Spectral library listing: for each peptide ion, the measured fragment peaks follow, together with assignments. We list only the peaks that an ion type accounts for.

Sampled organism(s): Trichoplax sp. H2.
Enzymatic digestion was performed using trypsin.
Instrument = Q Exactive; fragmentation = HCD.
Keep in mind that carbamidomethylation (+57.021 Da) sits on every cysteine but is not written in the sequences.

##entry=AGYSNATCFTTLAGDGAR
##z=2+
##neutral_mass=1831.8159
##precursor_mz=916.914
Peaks
136.076,100.0 "immonium Y"
175.119,42.1 "y1"
303.176,94.3 "y3"
475.224,60.1 "y5"
476.174,19.2 "b5-17"
546.266,71.8 "y6"
547.212,19.7 "b6-17"
659.346,22.7 "y7"
760.394,57.6 "y8"
861.439,80.4 "y9"
1008.509,69.9 "y10"
1168.528,84.2 "y11"
1269.593,64.5 "y12"
1340.622,37.8 "y13"
//
Certainty: confident